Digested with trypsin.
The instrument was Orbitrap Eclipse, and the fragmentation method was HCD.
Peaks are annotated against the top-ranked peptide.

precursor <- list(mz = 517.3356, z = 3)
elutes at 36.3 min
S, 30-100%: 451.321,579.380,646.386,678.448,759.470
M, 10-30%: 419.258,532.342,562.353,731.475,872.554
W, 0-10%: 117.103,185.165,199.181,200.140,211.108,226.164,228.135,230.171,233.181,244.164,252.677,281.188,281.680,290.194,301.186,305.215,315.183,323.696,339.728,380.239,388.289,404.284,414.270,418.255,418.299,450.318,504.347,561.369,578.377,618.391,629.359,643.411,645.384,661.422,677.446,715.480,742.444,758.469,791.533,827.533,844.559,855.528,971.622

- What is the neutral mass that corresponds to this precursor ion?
  1548.985 Da. Working: subtract the proton mass 1.00728 from the m/z, then multiply by 3.

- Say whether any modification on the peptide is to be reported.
  Yes. What should be reported: a TMTpro tag on the N-terminus and a TMTpro tag on K8.

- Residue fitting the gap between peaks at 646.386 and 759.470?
  Spacing 113.084 -> leucine or isoleucine (L/I), residue mass 113.084.

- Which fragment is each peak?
  451.321 y1 +K(tmtpro), 226.164 y1++, 579.380 y2 +Q, 290.194 y2++, 678.448 y3 +V, 339.728 y3++, 791.533 y4 +I, 419.258 b1 +(tmtpro)-N, 532.342 b2 +I, 646.386 b3 +N, 759.470 b4 +L, 872.554 b5 +I, 971.622 b6 +V, 561.369 y2-H2O, 562.353 y2-NH3, 281.680 y2-NH3++, 661.422 y3-NH3, 629.359 b3-NH3, 742.444 b4-NH3, 855.528 b5-NH3, 504.347 a2, 618.391 a3, 731.475 a4, 844.559 a5, 200.140 int(IN-CO), 228.135 int(IN), 305.215 cleaved tag

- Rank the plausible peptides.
  (tmtpro)-NINLIVQK(tmtpro)
Probability: 0.99
Other candidates: none close

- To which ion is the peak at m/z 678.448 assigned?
  The peak at m/z 678.448 is the ion y3, which here means the last 3 residues (VQK), charge 1+.

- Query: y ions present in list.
  y1, y2, y3 and y4.

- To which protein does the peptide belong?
  AP-1 complex subunit beta-1 (Ap1b1, O35643), residues 305 to 312 (not unique: other genes encoding it, 1).